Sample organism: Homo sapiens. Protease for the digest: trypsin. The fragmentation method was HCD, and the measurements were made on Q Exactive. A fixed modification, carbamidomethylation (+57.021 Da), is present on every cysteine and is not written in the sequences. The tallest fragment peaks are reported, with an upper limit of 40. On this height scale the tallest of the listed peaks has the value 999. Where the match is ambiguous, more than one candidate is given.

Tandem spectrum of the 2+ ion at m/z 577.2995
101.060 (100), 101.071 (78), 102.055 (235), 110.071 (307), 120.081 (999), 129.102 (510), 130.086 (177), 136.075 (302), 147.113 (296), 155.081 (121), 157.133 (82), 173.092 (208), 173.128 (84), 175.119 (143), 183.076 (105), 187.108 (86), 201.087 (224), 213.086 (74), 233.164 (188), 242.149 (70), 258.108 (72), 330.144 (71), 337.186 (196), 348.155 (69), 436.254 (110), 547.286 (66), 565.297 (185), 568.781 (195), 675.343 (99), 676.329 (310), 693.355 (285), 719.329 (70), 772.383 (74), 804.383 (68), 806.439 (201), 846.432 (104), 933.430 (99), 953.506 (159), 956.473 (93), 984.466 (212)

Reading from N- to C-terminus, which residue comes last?
Lysine, K.

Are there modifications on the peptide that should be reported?
Yes, record oxidation to kynurenine on W8.

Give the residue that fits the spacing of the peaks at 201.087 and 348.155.
Delta = 147.068; match: phenylalanine (F) (residue mass 147.068).

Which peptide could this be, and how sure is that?
EAFLQEVW[Trp->Kynurenin]K
Estimated probability: 0.90
Not ruled out: none

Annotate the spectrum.
101.071 immonium Q; 102.055 a1; 120.081 immonium F; 129.102 y1-H2O; 130.086 y1-NH3; 147.113 y1; 173.092 a2; 183.076 b2-H2O; 201.087 b2; 242.149 internal LQ; 258.108 internal QE; 330.144 b3-H2O; 337.186 y2; 348.155 b3; 436.254 y3; 547.286 y4-H2O; 565.297 y4; 568.781 parent-NH3 2+; 675.343 y5-H2O; 676.329 y5-NH3; 693.355 y5; 806.439 y6; 953.506 y7

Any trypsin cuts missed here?
Zero missed sites.

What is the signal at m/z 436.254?
The peak at m/z 436.254 is the ion y3, which here means the last 3 residues (VWK), charge 1+.

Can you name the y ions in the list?
y1, y2, y3, y4, y5, y6 and y7.

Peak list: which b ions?
b2 and b3.